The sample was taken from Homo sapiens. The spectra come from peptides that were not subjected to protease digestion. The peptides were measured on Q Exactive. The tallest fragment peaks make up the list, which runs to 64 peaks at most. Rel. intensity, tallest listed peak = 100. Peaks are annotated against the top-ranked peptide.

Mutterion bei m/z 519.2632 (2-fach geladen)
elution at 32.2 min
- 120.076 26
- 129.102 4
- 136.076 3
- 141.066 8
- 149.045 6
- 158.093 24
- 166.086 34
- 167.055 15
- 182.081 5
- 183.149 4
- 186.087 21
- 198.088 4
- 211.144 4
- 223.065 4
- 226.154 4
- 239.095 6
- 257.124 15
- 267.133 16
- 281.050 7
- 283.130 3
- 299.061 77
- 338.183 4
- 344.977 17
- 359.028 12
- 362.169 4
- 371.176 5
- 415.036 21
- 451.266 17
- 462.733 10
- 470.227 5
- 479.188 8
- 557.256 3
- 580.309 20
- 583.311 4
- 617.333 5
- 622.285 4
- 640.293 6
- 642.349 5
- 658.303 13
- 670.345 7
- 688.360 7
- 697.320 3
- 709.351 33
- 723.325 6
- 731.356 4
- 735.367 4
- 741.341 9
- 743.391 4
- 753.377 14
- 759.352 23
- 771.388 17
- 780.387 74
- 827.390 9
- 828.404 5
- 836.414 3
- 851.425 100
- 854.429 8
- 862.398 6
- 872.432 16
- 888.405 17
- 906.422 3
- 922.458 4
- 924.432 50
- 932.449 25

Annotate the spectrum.
166.086: y1
183.149: a2
211.144: b2
267.133: y2
470.227: internal PKED
557.256: internal PKEDS
583.311: b5
642.349: a6
658.303: internal PKEDST
670.345: b6
743.391: a7
753.377: b7-H2O
771.388: b7
827.390: y7
854.429: b8-H2O
872.432: b8
906.422: y8-H2O
924.432: y8

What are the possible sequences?
IPKEDSTTF - high, 99%
Apparently also in the isolation window: NAAAEEIRY/2 at m/z 518.76, with y1 182.081, b2 186.087, b3 257.124, y2 338.183, y3 451.266, y4 580.309, y5 709.351, y6 780.387, y7 851.425, y8 922.458